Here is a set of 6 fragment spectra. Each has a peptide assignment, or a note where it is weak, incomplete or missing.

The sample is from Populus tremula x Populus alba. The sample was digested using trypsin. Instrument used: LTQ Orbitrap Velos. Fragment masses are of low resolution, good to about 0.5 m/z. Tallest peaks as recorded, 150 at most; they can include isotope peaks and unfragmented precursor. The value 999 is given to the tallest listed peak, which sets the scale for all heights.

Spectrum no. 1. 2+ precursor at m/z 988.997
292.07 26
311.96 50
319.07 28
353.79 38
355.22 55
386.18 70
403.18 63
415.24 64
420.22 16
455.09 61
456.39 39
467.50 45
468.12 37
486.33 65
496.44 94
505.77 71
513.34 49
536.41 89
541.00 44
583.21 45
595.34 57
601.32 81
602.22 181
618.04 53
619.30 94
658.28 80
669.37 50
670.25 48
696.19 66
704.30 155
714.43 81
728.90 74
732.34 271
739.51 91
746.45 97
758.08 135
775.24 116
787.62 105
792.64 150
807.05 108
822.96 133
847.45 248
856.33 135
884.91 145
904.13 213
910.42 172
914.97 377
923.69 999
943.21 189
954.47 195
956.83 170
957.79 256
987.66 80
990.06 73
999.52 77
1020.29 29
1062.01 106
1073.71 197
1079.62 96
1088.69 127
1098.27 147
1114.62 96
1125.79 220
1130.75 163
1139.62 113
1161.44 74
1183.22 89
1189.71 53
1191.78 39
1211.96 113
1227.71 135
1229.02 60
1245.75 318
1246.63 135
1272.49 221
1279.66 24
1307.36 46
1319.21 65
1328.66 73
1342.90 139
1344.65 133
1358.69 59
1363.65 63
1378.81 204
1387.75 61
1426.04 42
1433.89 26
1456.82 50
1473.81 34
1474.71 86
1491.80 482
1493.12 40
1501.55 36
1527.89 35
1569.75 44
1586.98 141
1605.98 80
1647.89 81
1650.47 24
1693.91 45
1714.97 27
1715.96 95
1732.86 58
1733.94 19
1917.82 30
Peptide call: EDINFLDGSDNSAILQLL 90%
Modifications: none
Chemical formula: C86H137N21O32
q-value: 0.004
Precursor neutral mass: 1975.979 Da
Ions assigned:
m/z 486.33: y4
m/z 601.32: b5-18
m/z 602.22: b5-17
m/z 619.30: b5
m/z 714.43: b6-18
m/z 732.34: b6
m/z 739.51: y7-18
m/z 847.45: b7
m/z 1073.71: y10
m/z 1130.75: y11
m/z 1227.71: y12-18
m/z 1245.75: y12
m/z 1246.63: y12 M+1
m/z 1279.66: a12
m/z 1358.69: y13
m/z 1378.81: b13
m/z 1473.81: b14-18
m/z 1474.71: b14-17
m/z 1491.80: b14
m/z 1715.96: y16-17 or b16-17
m/z 1732.86: b16
m/z 1733.94: b16 M+1

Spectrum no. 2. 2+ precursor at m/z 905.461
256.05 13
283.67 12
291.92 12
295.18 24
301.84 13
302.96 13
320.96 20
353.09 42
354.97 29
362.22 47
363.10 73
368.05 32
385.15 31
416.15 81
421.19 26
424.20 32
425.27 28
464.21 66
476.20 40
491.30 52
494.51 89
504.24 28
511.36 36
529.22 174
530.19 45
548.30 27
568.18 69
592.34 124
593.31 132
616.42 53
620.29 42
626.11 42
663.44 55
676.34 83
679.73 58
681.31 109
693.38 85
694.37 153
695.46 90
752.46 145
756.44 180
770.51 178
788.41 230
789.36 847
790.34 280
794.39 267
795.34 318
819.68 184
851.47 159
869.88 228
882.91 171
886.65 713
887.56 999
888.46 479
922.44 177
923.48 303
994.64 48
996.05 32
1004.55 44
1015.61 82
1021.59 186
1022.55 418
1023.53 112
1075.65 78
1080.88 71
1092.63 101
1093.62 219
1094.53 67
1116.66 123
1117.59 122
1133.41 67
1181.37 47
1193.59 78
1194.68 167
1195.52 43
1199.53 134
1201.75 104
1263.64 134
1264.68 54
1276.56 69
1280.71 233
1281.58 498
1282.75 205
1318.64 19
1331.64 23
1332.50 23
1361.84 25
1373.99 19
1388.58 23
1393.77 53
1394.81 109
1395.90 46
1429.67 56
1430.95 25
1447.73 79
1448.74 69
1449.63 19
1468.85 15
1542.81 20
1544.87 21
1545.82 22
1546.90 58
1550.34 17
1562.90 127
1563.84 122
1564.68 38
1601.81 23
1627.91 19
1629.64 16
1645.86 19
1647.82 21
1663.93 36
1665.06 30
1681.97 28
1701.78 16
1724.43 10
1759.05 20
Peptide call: LSSQISTAVQTTTEN[+0.9840]TK 90%
Modifications: deamidation on N15
Chemical formula: C74H128N20O32
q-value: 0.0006
Precursor neutral mass: 1808.907 Da
Ions assigned:
m/z 363.10: y3
m/z 416.15: b4
m/z 511.36: b5-18
m/z 529.22: b5
m/z 530.19: b5 M+1
m/z 593.31: y5
m/z 616.42: b6
m/z 676.34: y6-18
m/z 694.37: y6
m/z 695.46: y6 M+1
m/z 770.51: b8-18
m/z 788.41: b8
m/z 795.34: y7
m/z 887.56: b9
m/z 888.46: b9 M+1
m/z 923.48: y8
m/z 1004.55: y9-18
m/z 1015.61: b10
m/z 1022.55: y9
m/z 1023.53: y9 M+1
m/z 1075.65: y10-18
m/z 1093.62: y10
m/z 1094.53: y10 M+1
m/z 1116.66: b11
m/z 1194.68: y11
m/z 1195.52: y11 M+1
m/z 1263.64: y12-18
m/z 1281.58: y12
m/z 1282.75: y12 M+1
m/z 1318.64: b13
m/z 1394.81: y13
m/z 1395.90: y13 M+1
m/z 1429.67: b14-18
m/z 1447.73: b14
m/z 1448.74: b14 M+1
m/z 1544.87: b15-18
m/z 1545.82: b15-17
m/z 1562.90: b15
m/z 1563.84: b15 M+1
m/z 1645.86: b16-18
m/z 1663.93: b16
m/z 1665.06: b16 M+1

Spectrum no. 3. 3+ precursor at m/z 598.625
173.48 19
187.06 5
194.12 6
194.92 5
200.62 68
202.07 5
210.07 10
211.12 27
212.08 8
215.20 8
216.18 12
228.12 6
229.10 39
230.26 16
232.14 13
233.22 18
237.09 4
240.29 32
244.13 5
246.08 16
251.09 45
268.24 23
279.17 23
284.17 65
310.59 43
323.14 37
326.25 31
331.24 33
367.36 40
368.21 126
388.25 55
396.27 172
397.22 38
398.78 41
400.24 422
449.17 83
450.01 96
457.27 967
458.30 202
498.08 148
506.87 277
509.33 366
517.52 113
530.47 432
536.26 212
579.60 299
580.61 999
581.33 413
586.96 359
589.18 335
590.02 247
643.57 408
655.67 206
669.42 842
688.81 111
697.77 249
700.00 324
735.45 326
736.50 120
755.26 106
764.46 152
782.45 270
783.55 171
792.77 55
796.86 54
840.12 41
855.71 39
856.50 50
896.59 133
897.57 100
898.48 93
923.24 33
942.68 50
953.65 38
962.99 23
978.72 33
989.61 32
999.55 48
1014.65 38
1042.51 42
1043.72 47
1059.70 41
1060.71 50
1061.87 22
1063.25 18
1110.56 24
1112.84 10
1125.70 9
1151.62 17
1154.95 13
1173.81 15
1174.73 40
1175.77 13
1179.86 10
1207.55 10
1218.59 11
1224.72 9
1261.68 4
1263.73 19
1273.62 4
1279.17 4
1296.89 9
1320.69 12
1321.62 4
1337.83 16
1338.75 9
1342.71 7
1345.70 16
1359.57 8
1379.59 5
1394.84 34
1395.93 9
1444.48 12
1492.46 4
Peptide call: GPLQLSWNYN[+0.9840]YGPAGR 50% or GPIQLSWNYN[+0.9840]YGPAGR 50%
Leucine and isoleucine cannot be told apart here.
Precursor neutral mass: 1792.853 Da
Ions assigned, assuming the first:
m/z 200.62: y4^2
m/z 229.10: y5^2
m/z 240.29: a3
m/z 268.24: b3
m/z 368.21: a4 or y7^2
m/z 396.27: b4
m/z 397.22: b4 M+1
m/z 400.24: y4
m/z 450.01: y8^2
m/z 457.27: y5
m/z 458.30: y5 M+1
m/z 506.87: y9^2
m/z 509.33: b5
m/z 530.47: b9^2
m/z 643.57: y11^2
m/z 669.42: b11^2
m/z 688.81: b12-18^2
m/z 697.77: b12^2
m/z 700.00: y12^2
m/z 735.45: y7
m/z 736.50: y7 M+1
m/z 782.45: b7
m/z 783.55: b7 M+1
m/z 896.59: b8
m/z 1042.51: b9-17
m/z 1059.70: b9

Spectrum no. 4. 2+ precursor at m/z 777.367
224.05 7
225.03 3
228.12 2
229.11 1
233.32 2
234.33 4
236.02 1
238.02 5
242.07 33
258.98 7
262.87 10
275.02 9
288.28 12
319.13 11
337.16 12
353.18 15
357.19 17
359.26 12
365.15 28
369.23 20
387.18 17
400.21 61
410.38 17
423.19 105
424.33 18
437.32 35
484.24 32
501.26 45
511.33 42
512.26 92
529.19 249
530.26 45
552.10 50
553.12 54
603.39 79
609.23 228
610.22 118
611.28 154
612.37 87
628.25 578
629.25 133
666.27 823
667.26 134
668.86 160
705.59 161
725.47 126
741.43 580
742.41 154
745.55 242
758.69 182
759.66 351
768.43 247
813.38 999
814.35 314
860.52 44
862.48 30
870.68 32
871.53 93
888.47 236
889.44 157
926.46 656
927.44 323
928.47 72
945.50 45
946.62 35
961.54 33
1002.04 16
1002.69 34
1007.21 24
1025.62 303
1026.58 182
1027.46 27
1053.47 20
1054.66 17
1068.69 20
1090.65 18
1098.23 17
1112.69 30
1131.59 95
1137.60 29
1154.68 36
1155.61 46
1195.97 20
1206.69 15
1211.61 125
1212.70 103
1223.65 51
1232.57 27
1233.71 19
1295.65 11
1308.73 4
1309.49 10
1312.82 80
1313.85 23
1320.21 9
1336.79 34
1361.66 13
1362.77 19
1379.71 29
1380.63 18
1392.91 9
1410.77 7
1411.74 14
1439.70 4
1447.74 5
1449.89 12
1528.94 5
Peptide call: [+57.0215]-SPTGEVIFGGETM[+15.9949]R 85% or anything else 15%
Modifications: carbamidomethylation on the N-terminus and oxidation on M13
Chemical formula: C65H104N18O24S
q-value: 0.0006
Precursor neutral mass: 1552.719 Da
Ions assigned:
m/z 242.07: b2
m/z 400.21: b4
m/z 423.19: y3
m/z 424.33: y3 M+1
m/z 501.26: a5
m/z 511.33: b5-18
m/z 512.26: b5-17
m/z 529.19: b5
m/z 530.26: b5 M+1
m/z 609.23: y5
m/z 611.28: b6-17
m/z 628.25: b6
m/z 629.25: b6 M+1
m/z 666.27: y6
m/z 667.26: y6 M+1
m/z 705.59: y13^2
m/z 741.43: b7
m/z 742.41: b7 M+1
m/z 768.43: parent-18^2
m/z 813.38: y7
m/z 814.35: y7 M+1
m/z 860.52: a8
m/z 888.47: b8
m/z 889.44: b8 M+1
m/z 926.46: y8
m/z 927.44: y8 M+1
m/z 945.50: b9
m/z 946.62: b9 M+1
m/z 1002.69: b10
m/z 1025.62: y9
m/z 1026.58: y9 M+1
m/z 1131.59: b11
m/z 1137.60: y10-17
m/z 1154.68: y10
m/z 1211.61: y11
m/z 1212.70: y11 M+1
m/z 1232.57: b12
m/z 1233.71: b12 M+1
m/z 1312.82: y12
m/z 1313.85: y12 M+1
m/z 1379.71: b13
m/z 1380.63: b13 M+1

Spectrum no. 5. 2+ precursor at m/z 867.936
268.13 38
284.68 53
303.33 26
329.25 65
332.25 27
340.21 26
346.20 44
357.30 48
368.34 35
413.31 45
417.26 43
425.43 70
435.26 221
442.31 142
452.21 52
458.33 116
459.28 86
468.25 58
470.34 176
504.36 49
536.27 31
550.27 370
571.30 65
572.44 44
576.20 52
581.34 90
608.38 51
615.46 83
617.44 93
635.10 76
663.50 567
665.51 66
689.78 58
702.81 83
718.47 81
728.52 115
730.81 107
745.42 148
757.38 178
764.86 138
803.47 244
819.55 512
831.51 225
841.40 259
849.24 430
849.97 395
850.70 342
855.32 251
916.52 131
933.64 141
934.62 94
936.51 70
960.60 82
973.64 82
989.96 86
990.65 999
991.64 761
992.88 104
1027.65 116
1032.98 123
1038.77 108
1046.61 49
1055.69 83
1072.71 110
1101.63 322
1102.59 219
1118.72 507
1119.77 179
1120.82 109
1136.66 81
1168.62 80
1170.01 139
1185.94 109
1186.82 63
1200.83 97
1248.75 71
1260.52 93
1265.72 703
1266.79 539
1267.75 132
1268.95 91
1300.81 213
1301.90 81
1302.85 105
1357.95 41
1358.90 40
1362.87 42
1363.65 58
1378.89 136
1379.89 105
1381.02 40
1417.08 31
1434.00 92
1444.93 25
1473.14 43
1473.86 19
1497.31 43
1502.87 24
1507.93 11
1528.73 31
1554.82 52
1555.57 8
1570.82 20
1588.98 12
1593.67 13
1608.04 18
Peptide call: LN[+0.9840]GALFQGNGVIDGSGSK 95%
Modifications: deamidation on N2
Chemical formula: C74H119N21O27
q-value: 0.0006
Source protein: Uncharacterized protein (D5086_022643, A0ACC4BG90)
Precursor neutral mass: 1733.857 Da
Ions assigned:
m/z 268.13: b3-18
m/z 329.25: a4
m/z 340.21: b4-17
m/z 357.30: b4
m/z 417.26: y5-18
m/z 435.26: y5
m/z 442.31: a5
m/z 470.34: b5
m/z 550.27: y6
m/z 617.44: b6
m/z 663.50: y7
m/z 728.52: b7-17
m/z 745.42: b7
m/z 819.55: y9
m/z 916.52: b9 or y10-17
m/z 933.64: y10
m/z 934.62: y10 M+1
m/z 973.64: b10
m/z 990.65: y11
m/z 991.64: y11 M+1
m/z 1055.69: b11-17
m/z 1072.71: b11
m/z 1101.63: y12-17
m/z 1102.59: y12-17 M+1
m/z 1118.72: y12
m/z 1119.77: y12 M+1
m/z 1168.62: b12-17
m/z 1248.75: y13-17
m/z 1265.72: y13
m/z 1266.79: y13 M+1
m/z 1300.81: b13
m/z 1301.90: b13 M+1
m/z 1378.89: y14
m/z 1379.89: y14 M+1
m/z 1444.93: b15
m/z 1473.86: a16
m/z 1570.82: b17-18
m/z 1588.98: b17

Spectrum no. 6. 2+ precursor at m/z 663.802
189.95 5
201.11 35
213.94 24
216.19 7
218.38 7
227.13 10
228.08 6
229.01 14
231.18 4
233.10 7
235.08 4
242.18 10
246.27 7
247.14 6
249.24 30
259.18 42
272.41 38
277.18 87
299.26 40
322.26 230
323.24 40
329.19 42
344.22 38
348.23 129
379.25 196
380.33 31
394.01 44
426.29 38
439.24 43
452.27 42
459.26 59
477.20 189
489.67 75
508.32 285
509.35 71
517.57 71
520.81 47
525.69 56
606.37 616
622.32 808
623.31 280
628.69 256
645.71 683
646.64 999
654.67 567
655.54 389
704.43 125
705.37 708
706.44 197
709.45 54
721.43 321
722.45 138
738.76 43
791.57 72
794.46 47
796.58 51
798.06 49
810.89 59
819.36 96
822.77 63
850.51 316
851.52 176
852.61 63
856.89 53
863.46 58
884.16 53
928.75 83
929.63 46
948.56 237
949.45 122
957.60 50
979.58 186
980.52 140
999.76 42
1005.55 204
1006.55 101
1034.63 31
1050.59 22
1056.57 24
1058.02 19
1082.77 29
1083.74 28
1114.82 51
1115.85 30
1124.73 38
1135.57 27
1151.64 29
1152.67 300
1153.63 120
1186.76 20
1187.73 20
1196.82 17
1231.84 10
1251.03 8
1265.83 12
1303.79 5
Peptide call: [+27.9949]-TFAEEVNEGFR 90%
Modifications: formylation on the N-terminus
Chemical formula: C58H83N15O21
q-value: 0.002
Precursor neutral mass: 1325.589 Da
Ions assigned:
m/z 249.24: a2
m/z 259.18: b2-18
m/z 277.18: b2
m/z 322.26: y2
m/z 348.23: b3
m/z 379.25: y3
m/z 380.33: y3 M+1
m/z 459.26: b4-18
m/z 477.20: b4
m/z 508.32: y4
m/z 509.35: y4 M+1
m/z 606.37: b5
m/z 622.32: y5
m/z 623.31: y5 M+1
m/z 654.67: parent-18^2
m/z 704.43: y6-17
m/z 705.37: b6
m/z 706.44: b6 M+1
m/z 721.43: y6
m/z 722.45: y6 M+1
m/z 819.36: b7
m/z 850.51: y7
m/z 851.52: y7 M+1
m/z 948.56: b8
m/z 949.45: b8 M+1
m/z 979.58: y8
m/z 980.52: y8 M+1
m/z 1005.55: b9
m/z 1006.55: b9 M+1
m/z 1050.59: y9
m/z 1135.57: b10-17
m/z 1152.67: b10
m/z 1153.63: b10 M+1